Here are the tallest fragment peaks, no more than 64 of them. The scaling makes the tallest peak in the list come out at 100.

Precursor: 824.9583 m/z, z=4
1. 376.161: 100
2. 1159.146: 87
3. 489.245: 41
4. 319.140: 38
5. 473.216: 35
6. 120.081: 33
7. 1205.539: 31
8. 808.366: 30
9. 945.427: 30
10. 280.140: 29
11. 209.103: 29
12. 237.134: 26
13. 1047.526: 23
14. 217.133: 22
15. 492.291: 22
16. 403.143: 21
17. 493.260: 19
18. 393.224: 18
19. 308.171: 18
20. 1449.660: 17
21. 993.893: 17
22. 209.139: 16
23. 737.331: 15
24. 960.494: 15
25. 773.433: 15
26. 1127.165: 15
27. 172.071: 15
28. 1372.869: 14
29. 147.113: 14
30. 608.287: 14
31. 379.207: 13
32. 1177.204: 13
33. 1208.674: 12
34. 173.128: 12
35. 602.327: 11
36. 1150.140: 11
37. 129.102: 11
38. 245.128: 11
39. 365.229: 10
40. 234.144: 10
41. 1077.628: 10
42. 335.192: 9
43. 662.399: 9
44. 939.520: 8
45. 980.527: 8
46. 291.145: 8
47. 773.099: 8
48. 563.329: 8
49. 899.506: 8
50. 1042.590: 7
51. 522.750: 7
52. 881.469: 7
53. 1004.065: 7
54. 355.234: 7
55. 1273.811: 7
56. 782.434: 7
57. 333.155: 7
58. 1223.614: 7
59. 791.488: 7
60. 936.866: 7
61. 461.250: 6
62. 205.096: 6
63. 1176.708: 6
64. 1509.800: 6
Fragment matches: 120.08 (imm(F)) | 129.10 (y1-H2O) | 147.11 (y1) | 172.07 (b2) | 205.10 (internal-FG) | 209.10 (internal-AH) | 209.14 (internal-HV-CO) | 234.14 (y2) | 237.13 (internal-HV) | 280.14 (internal-AAH) | 291.15 (a3) | 308.17 (internal-AHV) | 319.14 (b3) | 335.19 (y3) | 355.23 (internal-GILA) | 376.16 (b4) | 379.21 (internal-AAHV) | 393.22 (internal-LAAH) | 403.14 (internal-EDGT) | 461.25 (a5) | 473.22 (y9(2+)) | 489.25 (b5) | 493.26 (y5) | 522.75 (y10(2+)) | 602.33 (b6) | 608.29 (y6) | 737.33 (y7) | 773.10 (y22(3+)) | 773.43 (y22(3+) 13C) | 808.37 (y8) | 881.47 (b9) | 936.87 (y27(3+)) | 939.52 (y18(2+)) | 945.43 (y9) | 980.53 (b10) | 1042.59 (y30(3+)) | 1077.63 (b21(2+)) | 1127.17 (b22(2+)) | 1150.14 (y22-H2O(2+)) | 1159.15 (y22(2+)) | 1176.71 (b23(2+)) | 1177.20 (b23(2+) 13C) | 1208.67 (y23(2+)) | 1509.80 (y15)
Plausible peptides:
1. [Carbamyl]-GAFGILAAHVPTLQVLRPGLVVVHAEDGTTSK (prob. 0.99)
Chemical formula: C148H242N42O43 | Monoisotopic mass: 3295.8041 Da | Precursor error: -0.0 ppm | From protein: ATP synthase F(1) complex subunit delta, mitochondrial (ATP5F1D, P30049) | Position in protein: 65-96 | Taxon: Homo sapiens | Observed mass: 3295.804 Da | Stretches of unproven order: G1-A2, A7-H9, P11-Q14, V15-R17, P18-V21, G28-T29

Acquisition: The sample was sourced from Homo sapiens. Tandem mass spectra were obtained by HCD.